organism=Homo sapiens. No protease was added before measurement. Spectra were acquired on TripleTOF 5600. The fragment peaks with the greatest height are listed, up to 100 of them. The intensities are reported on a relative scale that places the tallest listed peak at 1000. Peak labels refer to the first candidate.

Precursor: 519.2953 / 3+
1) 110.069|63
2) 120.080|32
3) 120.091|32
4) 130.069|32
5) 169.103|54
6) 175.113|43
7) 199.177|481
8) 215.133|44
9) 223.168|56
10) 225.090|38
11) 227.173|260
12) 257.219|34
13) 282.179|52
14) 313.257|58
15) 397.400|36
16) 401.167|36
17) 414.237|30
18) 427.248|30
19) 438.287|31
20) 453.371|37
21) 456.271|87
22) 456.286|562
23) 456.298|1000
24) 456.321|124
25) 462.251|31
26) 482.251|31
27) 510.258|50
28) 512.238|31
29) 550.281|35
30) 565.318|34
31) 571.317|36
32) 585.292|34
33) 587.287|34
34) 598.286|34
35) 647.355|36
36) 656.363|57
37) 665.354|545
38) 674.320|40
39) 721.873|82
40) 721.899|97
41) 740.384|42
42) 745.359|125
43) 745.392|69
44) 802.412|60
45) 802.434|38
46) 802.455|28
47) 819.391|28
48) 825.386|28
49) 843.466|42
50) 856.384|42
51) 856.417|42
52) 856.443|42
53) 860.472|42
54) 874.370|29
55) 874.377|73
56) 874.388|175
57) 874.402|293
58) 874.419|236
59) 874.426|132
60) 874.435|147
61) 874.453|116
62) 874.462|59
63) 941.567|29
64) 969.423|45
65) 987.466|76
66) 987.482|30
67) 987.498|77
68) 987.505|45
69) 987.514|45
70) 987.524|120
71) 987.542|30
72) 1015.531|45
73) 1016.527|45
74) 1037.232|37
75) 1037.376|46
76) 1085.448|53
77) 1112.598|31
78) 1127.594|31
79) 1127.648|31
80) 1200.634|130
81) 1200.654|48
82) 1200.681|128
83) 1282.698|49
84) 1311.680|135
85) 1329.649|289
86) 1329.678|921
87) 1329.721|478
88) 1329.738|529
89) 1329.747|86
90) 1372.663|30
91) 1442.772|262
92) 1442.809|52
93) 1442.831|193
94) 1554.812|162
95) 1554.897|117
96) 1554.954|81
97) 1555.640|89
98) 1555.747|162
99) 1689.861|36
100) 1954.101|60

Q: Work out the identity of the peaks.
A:
175.113  y1
456.298  y4
571.317  y5
1016.527  y9
565.318  y10++
1200.654  y11
1329.678  y12
665.354  y12++
1442.772  y13
721.899  y13++
227.173  b2
427.248  b4
438.287  y4-H2O
1112.598  y10-NH3
1311.680  y12-H2O
656.363  y12-H2O++
199.177  a2
282.179  internal-PAL

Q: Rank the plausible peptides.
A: IIEALRGTMDPALR
How sure: near certain

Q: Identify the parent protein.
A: Importin-7 (IPO7, O95373), residues 6 to 19.

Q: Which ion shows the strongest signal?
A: The m/z 456.298 peak is y4, meaning the last 4 residues (PALR), charge 1+.

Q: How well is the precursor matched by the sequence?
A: The error is +5.7 ppm relative to the theoretical m/z of 519.2923.

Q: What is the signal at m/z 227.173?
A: It is b2 at m/z 227.173: the first 2 residues (II), charge 1+.